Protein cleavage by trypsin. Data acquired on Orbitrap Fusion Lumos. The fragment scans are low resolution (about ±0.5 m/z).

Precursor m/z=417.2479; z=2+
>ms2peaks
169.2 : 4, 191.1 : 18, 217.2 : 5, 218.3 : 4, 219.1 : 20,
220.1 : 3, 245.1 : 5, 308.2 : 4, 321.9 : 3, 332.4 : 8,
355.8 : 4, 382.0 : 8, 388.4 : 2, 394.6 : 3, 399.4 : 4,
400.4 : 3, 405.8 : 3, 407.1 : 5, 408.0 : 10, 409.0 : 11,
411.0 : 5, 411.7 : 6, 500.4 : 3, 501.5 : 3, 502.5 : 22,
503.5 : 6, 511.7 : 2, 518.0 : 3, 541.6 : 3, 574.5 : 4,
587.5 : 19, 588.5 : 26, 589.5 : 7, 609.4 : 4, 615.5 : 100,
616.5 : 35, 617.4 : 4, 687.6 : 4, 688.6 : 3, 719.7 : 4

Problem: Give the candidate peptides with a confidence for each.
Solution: AFLNQLK
Conf.: confident, 99%

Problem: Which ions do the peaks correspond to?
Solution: {"y3": 388.4, "y4": 502.5, "y5": 615.5, "y6(2+)": 382.0, "b2": 219.1, "b3": 332.4, "b5": 574.5, "b6": 687.6, "a2": 191.1, "y4 isotope": 503.5, "y5 isotope": 616.5}